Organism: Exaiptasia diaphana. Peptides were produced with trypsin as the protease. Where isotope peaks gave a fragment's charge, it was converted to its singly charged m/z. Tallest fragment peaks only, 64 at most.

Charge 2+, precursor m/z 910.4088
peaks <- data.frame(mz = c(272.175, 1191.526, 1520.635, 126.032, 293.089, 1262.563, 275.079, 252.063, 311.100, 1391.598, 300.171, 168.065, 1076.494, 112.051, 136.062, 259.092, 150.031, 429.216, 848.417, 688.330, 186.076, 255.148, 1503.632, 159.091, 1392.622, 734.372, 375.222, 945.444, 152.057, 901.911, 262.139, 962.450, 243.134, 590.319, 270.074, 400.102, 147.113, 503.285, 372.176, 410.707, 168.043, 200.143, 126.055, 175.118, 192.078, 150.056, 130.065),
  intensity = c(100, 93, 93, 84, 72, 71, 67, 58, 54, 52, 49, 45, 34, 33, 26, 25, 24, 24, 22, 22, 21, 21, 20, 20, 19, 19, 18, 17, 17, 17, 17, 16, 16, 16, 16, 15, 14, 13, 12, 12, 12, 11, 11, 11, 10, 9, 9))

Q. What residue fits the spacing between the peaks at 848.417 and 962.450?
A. The residue matching the gap of 114.033 is asparagine (N), residue mass 114.043.

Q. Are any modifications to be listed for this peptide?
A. No reportable modification.

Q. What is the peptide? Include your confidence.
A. {"WLEEADNNNGSSGALDK": "confident, 99%"}

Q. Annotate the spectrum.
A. [(147.113, "y1+"), (159.091, "imm(W)"), (243.134, "int LE"), (259.092, "int EE"), (262.139, "y2+"), (272.175, "a2+"), (300.171, "b2+"), (372.176, "int LEE"), (375.222, "y3+"), (429.216, "b3+"), (503.285, "y5+"), (590.319, "y6+"), (734.372, "y8+"), (848.417, "y9+"), (901.911, "precursor-NH3++"), (945.444, "y10-NH3+"), (962.450, "y10+"), (1076.494, "y11+"), (1191.526, "y12+"), (1262.563, "y13+"), (1391.598, "y14+"), (1392.622, "y14+ iso1"), (1503.632, "y15-NH3+"), (1520.635, "y15+")]

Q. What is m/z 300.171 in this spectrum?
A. The peak at m/z 300.171 is the ion b2+, which here means the first 2 residues (WL), charge 1+.

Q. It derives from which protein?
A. POU domain protein (A0A913XBY8), residues 261 to 277.

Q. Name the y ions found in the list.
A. y1, y2, y3, y5, y6, y8, y9, y10, y11, y12, y13, y14 and y15.

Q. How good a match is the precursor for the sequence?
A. m/z calculated: 910.4083. Resulting error: +0.6 ppm.